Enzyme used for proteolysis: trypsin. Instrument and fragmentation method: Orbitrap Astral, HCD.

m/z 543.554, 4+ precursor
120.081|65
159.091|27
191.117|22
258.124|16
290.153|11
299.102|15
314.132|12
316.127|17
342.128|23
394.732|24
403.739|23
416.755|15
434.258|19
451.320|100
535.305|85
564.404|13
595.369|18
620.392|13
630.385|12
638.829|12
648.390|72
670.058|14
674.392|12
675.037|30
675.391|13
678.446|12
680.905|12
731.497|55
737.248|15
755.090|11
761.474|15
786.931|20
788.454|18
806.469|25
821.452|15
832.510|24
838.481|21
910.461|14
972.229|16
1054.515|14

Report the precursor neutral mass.
The m/z less the proton mass (1.00728), all multiplied by 4, is 2170.187 Da.

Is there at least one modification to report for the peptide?
Yes, specifically a TMTpro tag on the N-terminus and a TMTpro tag on K14.

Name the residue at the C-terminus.
Lysine [K].

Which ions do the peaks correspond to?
[(451.320, "y1+ +K(+304.21)"), (595.369, "y3+ +GS"), (806.469, "y5+ +PN"), (403.739, "y5++"), (434.258, "b1+ +(+304.21)-E"), (535.305, "b2+ +T"), (648.390, "b3+ +I"), (761.474, "b4+ +I"), (832.510, "b5+ +A"), (788.454, "y5-H2O+"), (394.732, "y5-H2O++"), (620.392, "a3+"), (258.124, "int(AW)"), (316.127, "int(WE)"), (120.081, "immonium F"), (159.091, "immonium W")]

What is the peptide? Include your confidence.
(+304.21)-ETIIAFAWEPNGSK(+304.21) (very strong)